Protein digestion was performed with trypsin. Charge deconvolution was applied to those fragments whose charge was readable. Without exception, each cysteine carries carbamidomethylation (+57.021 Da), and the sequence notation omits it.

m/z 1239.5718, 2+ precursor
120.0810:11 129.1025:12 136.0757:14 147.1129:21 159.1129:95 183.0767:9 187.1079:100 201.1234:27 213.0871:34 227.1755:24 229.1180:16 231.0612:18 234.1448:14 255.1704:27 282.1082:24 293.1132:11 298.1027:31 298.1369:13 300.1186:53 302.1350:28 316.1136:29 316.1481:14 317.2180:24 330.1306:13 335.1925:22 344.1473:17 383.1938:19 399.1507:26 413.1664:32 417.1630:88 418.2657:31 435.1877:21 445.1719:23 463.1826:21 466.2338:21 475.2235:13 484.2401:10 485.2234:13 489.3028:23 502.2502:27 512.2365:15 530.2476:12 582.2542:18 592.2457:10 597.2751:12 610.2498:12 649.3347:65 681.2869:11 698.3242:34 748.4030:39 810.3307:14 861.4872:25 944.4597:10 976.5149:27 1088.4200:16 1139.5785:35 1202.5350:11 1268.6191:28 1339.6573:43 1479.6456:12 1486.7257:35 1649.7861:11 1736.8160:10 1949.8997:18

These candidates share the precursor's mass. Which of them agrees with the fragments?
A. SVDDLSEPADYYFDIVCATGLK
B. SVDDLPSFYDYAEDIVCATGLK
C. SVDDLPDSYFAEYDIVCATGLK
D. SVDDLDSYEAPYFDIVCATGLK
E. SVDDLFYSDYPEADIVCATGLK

Option C, SVDDLPDSYFAEYDIVCATGLK. Matched b and y ions by option: 12 for A, 13 for B, 18 for C, 12 for D and 12 for E.

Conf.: very high, 99%
Annotation: y1 = 147.1129; y3 = 317.2180; y4 = 418.2657; y5 = 489.3028; y6 = 649.3347; y7 = 748.4030; y8 = 861.4872; y9 = 976.5149; y10 = 1139.5785; y11 = 1268.6191; y12 = 1339.6573; y13 = 1486.7257; y14 = 1649.7861; y15 = 1736.8160; b2 = 187.1079; b3 = 302.1350; b4 = 417.1630; b5 = 530.2476; y1-H2O = 129.1025; b4-H2O = 399.1507; b5-H2O = 512.2365; a2 = 159.1129; a5 = 502.2502; int DL-CO = 201.1234; int PD = 213.0871; int DL = 229.1180; int DD = 231.0612; int PDS-H2O = 282.1082; int EY = 293.1132; int PDS = 300.1186; int VDD = 330.1306; int DDL = 344.1473; int PDSY = 463.1826; int PDSYF = 610.2498; int PDSYFA = 681.2869; imm F = 120.0810; imm Y = 136.0757